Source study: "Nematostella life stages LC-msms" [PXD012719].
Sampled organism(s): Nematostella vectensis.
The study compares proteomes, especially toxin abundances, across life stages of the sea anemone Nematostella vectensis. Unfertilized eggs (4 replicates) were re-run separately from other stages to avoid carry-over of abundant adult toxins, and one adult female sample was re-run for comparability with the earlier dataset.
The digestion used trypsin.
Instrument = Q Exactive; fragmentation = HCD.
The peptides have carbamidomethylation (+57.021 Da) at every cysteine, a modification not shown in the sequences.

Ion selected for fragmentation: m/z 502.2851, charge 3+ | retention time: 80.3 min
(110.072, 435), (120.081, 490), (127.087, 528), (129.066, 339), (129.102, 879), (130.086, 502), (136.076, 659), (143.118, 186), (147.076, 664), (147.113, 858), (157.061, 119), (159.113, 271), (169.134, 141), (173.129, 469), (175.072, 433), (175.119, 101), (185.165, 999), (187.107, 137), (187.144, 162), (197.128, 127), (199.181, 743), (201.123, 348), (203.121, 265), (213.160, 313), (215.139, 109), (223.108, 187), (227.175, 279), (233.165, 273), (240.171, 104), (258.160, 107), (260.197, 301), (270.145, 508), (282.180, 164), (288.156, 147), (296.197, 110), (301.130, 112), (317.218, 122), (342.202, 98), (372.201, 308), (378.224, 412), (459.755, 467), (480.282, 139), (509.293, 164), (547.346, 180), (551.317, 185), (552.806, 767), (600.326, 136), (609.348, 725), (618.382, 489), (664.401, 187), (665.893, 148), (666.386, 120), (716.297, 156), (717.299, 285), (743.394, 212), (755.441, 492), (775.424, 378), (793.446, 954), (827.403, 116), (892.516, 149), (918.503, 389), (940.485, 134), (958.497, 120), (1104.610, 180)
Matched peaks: 147.113 = y1+ +K | 260.197 = y2+ +I | 187.144 = y3++ +I | 547.346 = y5+ +SS | 618.382 = y6+ +A | 755.441 = y7+ +H | 378.224 = y7++ | 918.503 = y8+ +Y | 459.755 = y8++ | 509.293 = y9++ +V | 1104.610 = y10+ +S | 552.806 = y10++ | 609.348 = y11++ +L | 665.893 = y12++ +I | 175.072 = b2+ +SS | 288.156 = b3+ +I | 958.497 = b9+ | 129.102 = y1-H2O+ | 130.086 = y1-NH3+ | 157.061 = b2-H2O+ | 270.145 = b3-H2O+ | 940.485 = b9-H2O+ | 147.076 = a2+ | 159.113 = internal SV-CO | 173.129 = internal SI-CO | 187.107 = internal SV | 199.181 = internal IL-CO | 201.123 = internal SI | 227.175 = internal IL | 301.130 = internal YH | 110.072 = imm. H | 136.076 = imm. Y
Putative peptide: SSILSVYHASSIIK
Posterior probability: 99%
Calculated mass: 1503.8297 Da
Error: +2.5 ppm
Source protein: Dolichyl-diphosphooligosaccharide--protein glycosyltransferase subunit 2 (NEMVEDRAFT_v1g245416, A7SI16)
Position in protein: 81-94
Precursor neutral mass: 1503.833 Da